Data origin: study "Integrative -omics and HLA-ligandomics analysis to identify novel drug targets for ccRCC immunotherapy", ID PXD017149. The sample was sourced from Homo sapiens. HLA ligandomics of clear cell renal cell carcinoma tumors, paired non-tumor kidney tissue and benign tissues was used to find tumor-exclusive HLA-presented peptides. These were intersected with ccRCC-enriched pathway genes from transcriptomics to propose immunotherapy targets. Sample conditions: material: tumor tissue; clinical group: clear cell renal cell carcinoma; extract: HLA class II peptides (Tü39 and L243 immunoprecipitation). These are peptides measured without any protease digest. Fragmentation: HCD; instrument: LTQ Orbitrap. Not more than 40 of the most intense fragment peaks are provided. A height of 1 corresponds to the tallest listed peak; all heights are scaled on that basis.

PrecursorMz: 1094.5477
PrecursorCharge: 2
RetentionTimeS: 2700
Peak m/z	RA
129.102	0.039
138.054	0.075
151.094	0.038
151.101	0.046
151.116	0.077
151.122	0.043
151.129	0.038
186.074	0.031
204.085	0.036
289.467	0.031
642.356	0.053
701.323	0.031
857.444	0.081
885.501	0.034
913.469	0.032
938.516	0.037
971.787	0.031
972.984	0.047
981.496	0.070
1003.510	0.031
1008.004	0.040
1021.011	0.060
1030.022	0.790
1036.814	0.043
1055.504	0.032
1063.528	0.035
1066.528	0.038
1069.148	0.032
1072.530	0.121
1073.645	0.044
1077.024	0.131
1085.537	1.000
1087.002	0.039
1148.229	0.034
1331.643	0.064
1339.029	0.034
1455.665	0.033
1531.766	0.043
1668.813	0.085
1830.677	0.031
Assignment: EPHRHSIFTPETNPRAGLE 0.90
Mods: none | Elemental formula: C95H146N30O30 | Calculated mass: 2187.0821 Da | Precursor error: -0.6 ppm | Cleavages seen: 8 of 18 | Protein: Plasminogen (PLG, P00747) | Position in protein: 509-527 | Order not shown by the fragments: H3-R4, S6-I7, F8-E11, T12-N13, P14-L18
Peak identities: prec-H2O++ (1085.54) | y(18)++ (1030.02) | y(15) (1668.81) | b(7) (857.44) | y(17)++ (981.50) | b(11) (1331.64) | b(18)++ (1021.01) | y(6) (642.36) | y(17)-NH3++ (972.98) | y(14) (1531.77)